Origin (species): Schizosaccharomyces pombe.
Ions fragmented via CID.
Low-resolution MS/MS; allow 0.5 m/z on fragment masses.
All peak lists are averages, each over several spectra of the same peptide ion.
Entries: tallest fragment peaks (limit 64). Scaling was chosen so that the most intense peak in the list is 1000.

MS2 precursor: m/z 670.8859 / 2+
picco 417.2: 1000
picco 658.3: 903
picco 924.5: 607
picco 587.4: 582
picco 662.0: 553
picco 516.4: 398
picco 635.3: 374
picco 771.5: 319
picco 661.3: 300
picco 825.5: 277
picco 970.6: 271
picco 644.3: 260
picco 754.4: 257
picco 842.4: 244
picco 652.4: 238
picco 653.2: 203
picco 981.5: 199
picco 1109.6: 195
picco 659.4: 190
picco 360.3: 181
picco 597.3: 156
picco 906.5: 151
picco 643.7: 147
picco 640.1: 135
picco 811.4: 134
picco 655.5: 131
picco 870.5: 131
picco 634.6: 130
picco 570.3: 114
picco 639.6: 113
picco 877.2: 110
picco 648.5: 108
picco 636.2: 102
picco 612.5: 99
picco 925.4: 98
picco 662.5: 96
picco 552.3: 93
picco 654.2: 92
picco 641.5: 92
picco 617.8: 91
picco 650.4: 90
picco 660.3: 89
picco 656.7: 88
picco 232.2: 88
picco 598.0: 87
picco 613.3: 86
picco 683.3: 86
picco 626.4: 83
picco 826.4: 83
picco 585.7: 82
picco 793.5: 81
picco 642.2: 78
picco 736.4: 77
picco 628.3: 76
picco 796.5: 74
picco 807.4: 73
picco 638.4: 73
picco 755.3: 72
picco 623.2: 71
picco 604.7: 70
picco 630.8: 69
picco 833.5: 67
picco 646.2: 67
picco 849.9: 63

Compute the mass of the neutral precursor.
1339.757 Da. Working: subtract the proton mass 1.00728 from the m/z, then multiply by 2.

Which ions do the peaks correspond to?
232.2 -> y2 +GR, 360.3 -> y3 +Q, 417.2 -> y4 +G, 516.4 -> y5 +V, 587.4 -> y6 +A, 658.3 -> y7 +A, 771.5 -> y8 +I, 842.4 -> y9 +A, 970.6 -> y10 +Q, 570.3 -> b6, 683.3 -> b7 +I, 754.4 -> b8 +A, 825.5 -> b9 +A, 924.5 -> b10 +V, 981.5 -> b11 +G, 1109.6 -> b12 +Q, 552.3 -> b6-H2O, 736.4 -> b8-H2O, 807.4 -> b9-H2O, 906.5 -> b10-H2O, 662.0 -> precursor-H2O 2+, 659.4 -> y7 M+1, 755.3 -> b8 M+1, 826.4 -> b9 M+1, 925.4 -> b10 M+1

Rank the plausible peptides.
- LSAVQAIAAVGQGR (confidence 99%)

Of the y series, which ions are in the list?
y2, y3, y4, y5, y6, y7, y8, y9 and y10.

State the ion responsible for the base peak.
That peak, m/z 417.2, is y4: the last 4 residues (GQGR), charge 1+.